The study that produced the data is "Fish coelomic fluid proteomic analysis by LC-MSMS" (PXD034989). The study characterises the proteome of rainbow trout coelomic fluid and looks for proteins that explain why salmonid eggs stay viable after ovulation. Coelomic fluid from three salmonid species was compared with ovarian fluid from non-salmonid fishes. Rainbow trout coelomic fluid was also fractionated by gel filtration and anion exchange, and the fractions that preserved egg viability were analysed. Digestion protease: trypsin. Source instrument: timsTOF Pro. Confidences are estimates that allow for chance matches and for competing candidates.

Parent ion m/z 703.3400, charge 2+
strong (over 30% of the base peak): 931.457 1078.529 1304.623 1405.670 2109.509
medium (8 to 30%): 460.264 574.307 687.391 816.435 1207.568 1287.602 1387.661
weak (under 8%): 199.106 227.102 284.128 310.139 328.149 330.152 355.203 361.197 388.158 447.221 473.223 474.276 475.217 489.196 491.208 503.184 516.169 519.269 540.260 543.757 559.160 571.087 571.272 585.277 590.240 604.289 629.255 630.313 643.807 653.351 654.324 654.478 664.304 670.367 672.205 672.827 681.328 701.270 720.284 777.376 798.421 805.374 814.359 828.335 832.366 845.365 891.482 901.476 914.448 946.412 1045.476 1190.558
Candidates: {"TPEFDELNVWR": 0.99}
Modified residues: none | Molecular formula: C64H92N16O20 | Monoisotopic mass: 1404.6674 Da | Precursor mass error: -1.4 ppm | Matched intensity: 82% | Cleavages seen: 9 of 10 | Measured neutral mass: 1404.665 Da | Residues whose order the peaks leave open: W10-R11
Fragment ions:
199.11	b2
227.10	int PE
310.14	b3-18
328.15	b3
361.20	y2
447.22	a4
460.26	y3
475.22	b4
489.20	int PEFD
574.31	y4
590.24	b5
604.29	y9(2+)
643.81	y10-18(2+)
670.37	y5-17
687.39	y5
701.27	b6-18
798.42	y6-18
814.36	b7-18
816.44	y6
832.37	b7
931.46	y7
946.41	b8
1045.48	b9
1078.53	y8
1207.57	y9
1287.60	y10-17
1304.62	y10
1405.67	p